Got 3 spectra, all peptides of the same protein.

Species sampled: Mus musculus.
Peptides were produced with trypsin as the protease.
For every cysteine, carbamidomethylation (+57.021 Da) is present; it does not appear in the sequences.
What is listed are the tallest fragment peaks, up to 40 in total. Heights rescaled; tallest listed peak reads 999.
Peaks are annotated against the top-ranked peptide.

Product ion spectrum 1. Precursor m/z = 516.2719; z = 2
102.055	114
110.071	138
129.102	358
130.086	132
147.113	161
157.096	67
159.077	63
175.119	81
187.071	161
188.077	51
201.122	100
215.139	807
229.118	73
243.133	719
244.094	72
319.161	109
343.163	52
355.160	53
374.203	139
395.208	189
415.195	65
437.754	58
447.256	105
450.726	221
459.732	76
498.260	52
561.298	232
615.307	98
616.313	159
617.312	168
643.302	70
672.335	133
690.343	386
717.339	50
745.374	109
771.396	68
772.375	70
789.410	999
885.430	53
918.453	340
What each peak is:
147.113	y1
319.161	y3
447.256	y4
561.298	y5
690.343	y6
789.410	y7
395.208	y7++
918.453	y8
459.732	y8++
243.133	b2
885.430	b8
129.102	y1-H2O
130.086	y1-NH3
672.335	y6-H2O
771.396	y7-H2O
772.375	y7-NH3
450.726	y8-H2O++
215.139	a2
201.122	internal EV-CO
229.118	internal EV
244.094	internal EN
343.163	internal VEN
415.195	internal NKGD
102.055	imm. E
Ranking: {"LEVENKGDK": "99%"}

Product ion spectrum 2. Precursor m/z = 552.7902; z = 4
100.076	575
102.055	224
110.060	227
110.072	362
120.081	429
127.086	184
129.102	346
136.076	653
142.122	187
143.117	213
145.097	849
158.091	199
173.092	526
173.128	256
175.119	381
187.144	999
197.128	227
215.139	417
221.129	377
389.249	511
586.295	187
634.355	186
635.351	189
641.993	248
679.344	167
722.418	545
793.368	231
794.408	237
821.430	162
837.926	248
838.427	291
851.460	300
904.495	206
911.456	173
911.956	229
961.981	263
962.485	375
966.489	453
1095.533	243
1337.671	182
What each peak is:
175.119	y1
389.249	y3
722.418	y6
851.460	y7
966.489	y8
1095.533	y9
1337.671	y11
794.408	y13++
837.926	y14++
911.456	y15++
961.981	y16++
173.092	b2
679.344	b12++
158.091	y1-NH3
145.097	a2
187.144	internal TL-CO
197.128	internal TL-H2O
215.139	internal TL
102.055	imm. E
110.072	imm. H
120.081	imm. F
136.076	imm. Y
838.427	y14++ iso1
911.956	y15++ iso1
962.485	y16++ iso1
Ranking: {"ATLTFSHLNKEDEGLYTIR": "99%"}

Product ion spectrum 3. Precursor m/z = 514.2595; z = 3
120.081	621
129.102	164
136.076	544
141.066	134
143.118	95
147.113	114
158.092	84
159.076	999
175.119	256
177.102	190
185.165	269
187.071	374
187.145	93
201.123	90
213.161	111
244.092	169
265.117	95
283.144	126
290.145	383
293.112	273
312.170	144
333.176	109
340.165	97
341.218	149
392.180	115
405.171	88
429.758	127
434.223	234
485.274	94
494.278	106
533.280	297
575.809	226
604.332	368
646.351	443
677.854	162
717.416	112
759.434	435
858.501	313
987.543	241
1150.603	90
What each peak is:
175.119	y1
290.145	y2
405.171	y3
646.351	y5
759.434	y6
858.501	y7
429.758	y7++
987.543	y8
494.278	y8++
1150.603	y9
575.809	y9++
677.854	y11++
187.071	b2
244.092	b3
158.092	y1-NH3
485.274	y8-H2O++
159.076	a2
265.117	internal YE-CO
293.112	internal YE
392.180	internal YEV
120.081	imm. F
136.076	imm. Y
Ranking: {"DAGFYEVILKDDR": "99%"}
Looks chimeric with: VIQYFATIAVTGEK/3 at m/z 513.95, with y1 147.113, b2 213.161, y3 333.176, b3 341.218, y4 434.223, y6 604.332, y7 717.416

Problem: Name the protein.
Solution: Myomesin-1 (Myom1, Q62234).